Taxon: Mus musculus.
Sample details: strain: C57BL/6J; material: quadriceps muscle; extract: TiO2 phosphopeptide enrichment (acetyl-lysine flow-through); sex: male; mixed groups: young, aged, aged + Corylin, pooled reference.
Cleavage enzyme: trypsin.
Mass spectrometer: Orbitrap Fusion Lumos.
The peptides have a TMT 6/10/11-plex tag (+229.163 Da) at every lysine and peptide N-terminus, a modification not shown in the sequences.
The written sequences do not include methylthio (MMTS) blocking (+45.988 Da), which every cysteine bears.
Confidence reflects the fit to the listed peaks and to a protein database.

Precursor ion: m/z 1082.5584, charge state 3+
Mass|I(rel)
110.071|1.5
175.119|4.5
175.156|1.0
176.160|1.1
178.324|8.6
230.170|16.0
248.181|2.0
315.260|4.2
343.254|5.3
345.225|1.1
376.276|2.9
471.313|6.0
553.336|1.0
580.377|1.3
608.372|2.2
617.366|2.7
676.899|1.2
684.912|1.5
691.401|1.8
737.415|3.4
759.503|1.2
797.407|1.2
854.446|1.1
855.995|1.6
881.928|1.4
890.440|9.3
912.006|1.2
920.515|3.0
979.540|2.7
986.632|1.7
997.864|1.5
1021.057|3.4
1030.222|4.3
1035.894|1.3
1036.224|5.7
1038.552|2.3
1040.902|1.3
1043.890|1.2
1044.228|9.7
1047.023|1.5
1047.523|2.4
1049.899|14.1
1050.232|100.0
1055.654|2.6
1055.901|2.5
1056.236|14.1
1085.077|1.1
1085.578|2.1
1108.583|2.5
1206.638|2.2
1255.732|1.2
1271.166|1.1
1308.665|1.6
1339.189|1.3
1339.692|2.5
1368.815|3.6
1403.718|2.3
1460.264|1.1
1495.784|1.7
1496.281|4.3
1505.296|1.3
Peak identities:
* 175.12 = y_1 +R
* 759.50 = y_4 +NKL
* 986.63 = y_6 +QV
* 343.25 = b_1 +I
* 471.31 = b_2 +Q
* 608.37 = b_3 +H
* 737.42 = b_4 +E
* 979.54 = b_6 +LE
* 1108.58 = b_7 +E
* 1308.67 = b_9 +AE
* 797.41 = b_11++ +ER
* 890.44 = b_13++ +AD
* 1047.02 = b_16++ +IAE
* 1055.65 = y_7-H3PO4
* 1255.73 = y_9-H3PO4
* 1368.82 = y_10-H3PO4
* 684.91 = y_10-H3PO4++
* 856.00 = y_13-H3PO4++
* 920.52 = y_14-H3PO4++
* 1085.08 = y_17-H3PO4++
* 1339.19 = y_21-H3PO4++
* 881.93 = b_13-NH3++
* 315.26 = a_1
* 580.38 = a_3
* 1049.90 = precursor-H3PO4+++
* 110.07 = H immonium
* 230.17 = cleaved tag
* 1047.52 = b_16++ M+1
* 1085.58 = y_17-H3PO4++ M+1
* 1339.69 = y_21-H3PO4++ M+1
Rank 1: IQHELEEAEERADIAES(+79.97)QVNKLR (50%) / LQHELEEAEERADIAES(+79.97)QVNKLR (50%)
The I/L forms fit the peaks equally well.
Neutral mass: 3244.653 Da